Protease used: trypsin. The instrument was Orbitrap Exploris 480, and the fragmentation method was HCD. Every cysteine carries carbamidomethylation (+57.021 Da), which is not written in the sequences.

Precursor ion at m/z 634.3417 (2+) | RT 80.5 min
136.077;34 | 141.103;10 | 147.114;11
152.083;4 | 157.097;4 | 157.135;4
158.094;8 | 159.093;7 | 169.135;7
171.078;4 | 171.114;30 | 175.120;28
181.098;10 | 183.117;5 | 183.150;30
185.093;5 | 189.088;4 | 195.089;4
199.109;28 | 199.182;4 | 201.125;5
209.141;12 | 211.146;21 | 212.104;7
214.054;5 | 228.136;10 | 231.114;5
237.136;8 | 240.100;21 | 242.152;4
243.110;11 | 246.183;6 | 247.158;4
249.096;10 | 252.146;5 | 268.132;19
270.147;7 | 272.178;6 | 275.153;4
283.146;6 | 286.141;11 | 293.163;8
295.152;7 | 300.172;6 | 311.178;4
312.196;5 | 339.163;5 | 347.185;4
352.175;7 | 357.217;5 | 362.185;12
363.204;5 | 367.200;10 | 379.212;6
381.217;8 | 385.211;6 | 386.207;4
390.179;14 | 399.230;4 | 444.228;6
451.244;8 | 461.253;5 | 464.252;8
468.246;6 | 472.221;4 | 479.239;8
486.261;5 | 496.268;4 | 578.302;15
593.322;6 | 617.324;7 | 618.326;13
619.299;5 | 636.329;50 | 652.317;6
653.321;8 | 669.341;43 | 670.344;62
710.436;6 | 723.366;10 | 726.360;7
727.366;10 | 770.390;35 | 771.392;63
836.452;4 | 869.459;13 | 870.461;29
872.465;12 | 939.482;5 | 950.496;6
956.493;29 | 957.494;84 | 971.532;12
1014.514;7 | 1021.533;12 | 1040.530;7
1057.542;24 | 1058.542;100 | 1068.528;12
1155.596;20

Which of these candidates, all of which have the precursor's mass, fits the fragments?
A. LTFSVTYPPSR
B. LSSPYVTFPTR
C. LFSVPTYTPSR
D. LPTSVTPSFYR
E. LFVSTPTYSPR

D; LPTSVTPSFYR.

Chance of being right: 99%
What each peak is:
y(1)+	175.12
y(5)+	669.34
y(6)+	770.39
y(7)+	869.46
y(8)+	956.49
y(9)+	1057.54
b(2)+	211.15
b(3)+	312.20
b(4)+	399.23
y(1)-NH3+	158.09
y(5)-NH3+	652.32
b(4)-H2O+	381.22
a(2)+	183.15
internal PTS-H2O	268.13
internal PTS	286.14
internal PTSV	385.21
internal PTSVT	486.26
imm Y	136.08